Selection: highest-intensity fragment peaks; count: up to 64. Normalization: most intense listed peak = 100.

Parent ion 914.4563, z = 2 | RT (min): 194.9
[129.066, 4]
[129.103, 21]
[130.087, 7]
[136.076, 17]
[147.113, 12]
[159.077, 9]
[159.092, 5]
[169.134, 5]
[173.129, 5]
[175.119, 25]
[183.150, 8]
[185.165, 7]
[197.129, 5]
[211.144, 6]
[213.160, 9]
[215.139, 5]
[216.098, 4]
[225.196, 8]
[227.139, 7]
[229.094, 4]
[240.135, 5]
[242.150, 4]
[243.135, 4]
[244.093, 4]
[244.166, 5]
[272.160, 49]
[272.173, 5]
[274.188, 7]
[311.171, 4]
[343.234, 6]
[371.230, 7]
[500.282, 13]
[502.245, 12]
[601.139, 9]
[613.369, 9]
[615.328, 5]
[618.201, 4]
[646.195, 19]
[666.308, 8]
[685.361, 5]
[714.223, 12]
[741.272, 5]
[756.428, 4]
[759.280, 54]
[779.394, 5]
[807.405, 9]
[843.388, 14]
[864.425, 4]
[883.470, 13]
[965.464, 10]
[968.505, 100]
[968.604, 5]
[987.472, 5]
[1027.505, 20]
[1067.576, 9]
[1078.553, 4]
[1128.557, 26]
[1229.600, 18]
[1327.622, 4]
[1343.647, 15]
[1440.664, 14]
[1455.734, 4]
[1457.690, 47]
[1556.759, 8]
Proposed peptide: SALVNNTTLAC(nem)IC(nem)VR [99%]
Modified residues: N-ethylmaleimide on C11 and N-ethylmaleimide on C13
Calculated monoisotopic mass: 1826.9019 Da
Explained intensity: 55%
Cleavages seen: 12 of 14
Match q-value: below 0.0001
Measured neutral mass: 1826.898 Da
Residues whose order the peaks leave open: S1-A2, L9-A10
Labelled peaks: 968.505 [b10-17] | 272.160 [b3] | 1457.690 [y11] | 1128.557 [y8] | 175.119 [y1] | 1027.505 [y7] | 1229.600 [y9] | 1343.647 [y10] | 1440.664 [y11-17] | 843.388 [y5] | 502.245 [y3] | 159.077 [b2] | 213.160 [LV internal] | 1556.759 [y12] | 371.230 [b4] | 185.165 [LV-28 internal] | 274.188 [y2] | 343.234 [a4] | 244.166 [a3] | 197.129 [TL-18 internal] | 215.139 [TL internal] | 615.328 [y4] | 216.098 [NT internal] | 229.094 [NN internal]
Apparently also in the isolation window: M(ox)GGLTQFIWISSDTTR (2+), giving 666.308 [y6] | 779.394 [y7] | 864.425 [b8] | 965.464 [y8] | 1078.553 [y9]

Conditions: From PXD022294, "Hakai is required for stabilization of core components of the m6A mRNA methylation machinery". The biological material was derived from Drosophila melanogaster. Experimental condition: strain: S2R+; material: cells; genotype: control knockdown (lacZ dsRNA). Digest: trypsin. Fragment spectra were generated by HCD and measured on Q Exactive Plus.